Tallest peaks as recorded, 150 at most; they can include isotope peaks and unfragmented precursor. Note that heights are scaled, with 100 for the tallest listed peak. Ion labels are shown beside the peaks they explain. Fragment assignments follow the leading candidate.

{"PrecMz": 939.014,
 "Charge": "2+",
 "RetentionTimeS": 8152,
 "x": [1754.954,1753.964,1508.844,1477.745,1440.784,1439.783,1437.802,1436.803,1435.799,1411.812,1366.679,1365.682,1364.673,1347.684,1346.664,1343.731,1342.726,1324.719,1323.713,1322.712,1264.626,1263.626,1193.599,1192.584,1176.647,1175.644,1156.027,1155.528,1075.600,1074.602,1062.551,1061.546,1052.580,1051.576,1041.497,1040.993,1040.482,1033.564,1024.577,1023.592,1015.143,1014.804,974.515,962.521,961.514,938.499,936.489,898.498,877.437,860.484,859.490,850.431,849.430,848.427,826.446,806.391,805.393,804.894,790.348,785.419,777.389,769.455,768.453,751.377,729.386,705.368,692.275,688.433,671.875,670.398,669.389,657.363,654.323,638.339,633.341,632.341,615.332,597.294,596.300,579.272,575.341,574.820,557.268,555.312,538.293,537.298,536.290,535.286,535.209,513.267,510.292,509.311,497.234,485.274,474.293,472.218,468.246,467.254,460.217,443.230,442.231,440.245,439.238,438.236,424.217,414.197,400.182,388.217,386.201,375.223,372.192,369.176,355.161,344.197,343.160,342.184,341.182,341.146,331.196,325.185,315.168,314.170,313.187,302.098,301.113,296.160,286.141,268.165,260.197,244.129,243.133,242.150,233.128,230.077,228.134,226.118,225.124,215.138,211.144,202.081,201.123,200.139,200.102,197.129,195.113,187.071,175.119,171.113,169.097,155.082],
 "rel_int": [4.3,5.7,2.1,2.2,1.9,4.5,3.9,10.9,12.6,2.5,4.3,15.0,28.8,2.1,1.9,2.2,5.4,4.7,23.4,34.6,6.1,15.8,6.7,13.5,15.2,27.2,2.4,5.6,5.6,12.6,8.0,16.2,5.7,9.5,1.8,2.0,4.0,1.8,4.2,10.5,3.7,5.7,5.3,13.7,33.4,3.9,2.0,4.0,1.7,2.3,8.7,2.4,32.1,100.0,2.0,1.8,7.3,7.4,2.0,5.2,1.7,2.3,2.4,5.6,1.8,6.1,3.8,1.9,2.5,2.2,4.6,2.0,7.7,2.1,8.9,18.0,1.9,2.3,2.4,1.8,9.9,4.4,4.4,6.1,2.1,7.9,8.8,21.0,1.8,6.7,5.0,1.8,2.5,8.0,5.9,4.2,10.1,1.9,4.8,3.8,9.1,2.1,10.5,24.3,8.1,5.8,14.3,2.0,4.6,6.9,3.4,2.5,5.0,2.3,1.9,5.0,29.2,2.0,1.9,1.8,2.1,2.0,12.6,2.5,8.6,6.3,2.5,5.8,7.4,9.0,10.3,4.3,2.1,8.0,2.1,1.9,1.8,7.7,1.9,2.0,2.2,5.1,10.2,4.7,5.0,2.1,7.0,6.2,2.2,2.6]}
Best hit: unknown
Neutral mass: 1876.013 Da

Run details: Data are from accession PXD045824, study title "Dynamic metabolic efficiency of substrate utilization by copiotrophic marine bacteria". Species in the dataset: Alteromonas macleodii and Ruegeria pomeroyi DSS-3. Recorded for this sample: strain: DSS-3; material: cells; medium: acetate. Digestion: trypsin. Analysis was carried out on Orbitrap Fusion.